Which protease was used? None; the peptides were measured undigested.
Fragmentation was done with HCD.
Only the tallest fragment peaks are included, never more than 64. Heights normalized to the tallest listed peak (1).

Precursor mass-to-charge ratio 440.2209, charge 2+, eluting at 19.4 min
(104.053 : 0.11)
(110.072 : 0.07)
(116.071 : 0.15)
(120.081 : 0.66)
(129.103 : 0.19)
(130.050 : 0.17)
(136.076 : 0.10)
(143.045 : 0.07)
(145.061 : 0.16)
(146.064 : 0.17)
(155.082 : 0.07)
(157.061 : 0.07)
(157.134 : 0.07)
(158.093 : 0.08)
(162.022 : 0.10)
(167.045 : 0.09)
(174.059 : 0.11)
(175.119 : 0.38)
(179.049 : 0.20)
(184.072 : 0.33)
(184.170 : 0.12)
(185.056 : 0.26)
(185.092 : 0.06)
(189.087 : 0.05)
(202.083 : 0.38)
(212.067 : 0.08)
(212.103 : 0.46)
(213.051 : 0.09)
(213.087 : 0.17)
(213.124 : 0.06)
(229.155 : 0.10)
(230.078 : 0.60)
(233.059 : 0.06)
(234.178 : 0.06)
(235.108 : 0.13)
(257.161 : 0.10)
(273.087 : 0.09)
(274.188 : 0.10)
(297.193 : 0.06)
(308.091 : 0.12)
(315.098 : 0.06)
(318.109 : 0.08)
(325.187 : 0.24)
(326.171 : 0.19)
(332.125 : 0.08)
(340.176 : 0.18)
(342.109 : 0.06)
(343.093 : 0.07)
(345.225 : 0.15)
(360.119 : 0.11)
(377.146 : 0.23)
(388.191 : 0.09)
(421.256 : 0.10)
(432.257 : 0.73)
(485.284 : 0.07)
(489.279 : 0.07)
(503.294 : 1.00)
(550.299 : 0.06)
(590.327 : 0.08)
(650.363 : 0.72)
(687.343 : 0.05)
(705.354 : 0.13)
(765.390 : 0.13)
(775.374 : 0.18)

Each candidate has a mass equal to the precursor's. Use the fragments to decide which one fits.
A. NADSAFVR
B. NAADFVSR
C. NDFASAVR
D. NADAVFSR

(C)
b and y ion matches: 4 for A, 2 for B, 9 for C and 2 for D.

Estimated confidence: very strong, 99%
What each peak is: immonium F (120.08); y1-17 (158.09); y1 (175.12); a2 (202.08); b2-18 (212.07); b2-17 (213.05); b2 (230.08); y2-17 (257.16); y2 (274.19); y3 (345.23); b3-17 (360.12); b3 (377.15); y4 (432.26); y5-18 (485.28); y5 (503.29); y6 (650.36); y7 (765.39)